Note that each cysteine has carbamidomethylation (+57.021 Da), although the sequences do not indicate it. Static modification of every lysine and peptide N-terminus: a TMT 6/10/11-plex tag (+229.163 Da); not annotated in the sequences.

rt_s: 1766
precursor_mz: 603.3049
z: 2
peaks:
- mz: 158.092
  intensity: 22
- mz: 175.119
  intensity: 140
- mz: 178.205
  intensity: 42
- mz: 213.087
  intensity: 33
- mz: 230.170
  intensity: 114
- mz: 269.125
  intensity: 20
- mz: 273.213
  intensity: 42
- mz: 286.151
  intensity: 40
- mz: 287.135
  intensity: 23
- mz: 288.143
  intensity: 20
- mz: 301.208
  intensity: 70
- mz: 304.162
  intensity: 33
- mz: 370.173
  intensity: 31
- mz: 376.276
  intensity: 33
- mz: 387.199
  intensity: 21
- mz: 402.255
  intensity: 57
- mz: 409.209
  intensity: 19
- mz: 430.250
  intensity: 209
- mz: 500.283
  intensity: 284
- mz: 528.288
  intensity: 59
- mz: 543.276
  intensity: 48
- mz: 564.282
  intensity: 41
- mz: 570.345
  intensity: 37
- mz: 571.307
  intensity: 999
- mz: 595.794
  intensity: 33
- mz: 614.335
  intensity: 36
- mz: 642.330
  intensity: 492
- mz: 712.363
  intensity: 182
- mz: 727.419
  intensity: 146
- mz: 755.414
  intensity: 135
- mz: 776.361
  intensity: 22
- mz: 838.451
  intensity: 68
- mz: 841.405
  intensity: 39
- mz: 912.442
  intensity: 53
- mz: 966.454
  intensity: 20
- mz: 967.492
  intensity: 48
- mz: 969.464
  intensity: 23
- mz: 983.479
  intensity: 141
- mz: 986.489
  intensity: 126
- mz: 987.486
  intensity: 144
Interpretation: AEPDIM(ox)ER
P(correct): 99%
Mods: oxidation on M6
Theoretical neutral mass: 1204.5961 Da
Matched intensity: 79%
Backbone bonds with an ion: 6 of 7
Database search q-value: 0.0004
Protein: Peroxisomal sarcosine oxidase (Pipox, Q9D826)
Protein positions: 311-318
What each peak is: 175.119 y1, 304.162 y2, 564.282 y4, 776.361 y6, 301.208 b1, 430.250 b2, 642.330 b4, 755.414 b5, 158.092 y1-NH3, 286.151 y2-H2O, 287.135 y2-NH3, 387.199 y3-CH4SO, 500.283 y4-CH4SO, 712.363 y6-CH4SO, 841.405 y7-CH4SO, 838.451 b6-CH4SO, 967.492 b7-CH4SO, 273.213 a1, 402.255 a2, 614.335 a4, 727.419 a5, 571.307 prec-CH4SO++, 230.170 cleaved tag

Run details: The specimen is from Mus musculus. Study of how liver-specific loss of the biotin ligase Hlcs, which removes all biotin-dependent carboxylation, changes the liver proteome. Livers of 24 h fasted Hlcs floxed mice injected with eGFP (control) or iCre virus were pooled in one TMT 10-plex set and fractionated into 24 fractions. Sample conditions: run type: fraction series; material: liver; genotype: Hlcs floxed; time: 24 h fasted; tmt mix: eGFP-injected control and iCre-injected Hlcs liver knockout; fraction: 20. The digesting enzyme was trypsin. MS instrument: Orbitrap Fusion Lumos | fragmentation: HCD.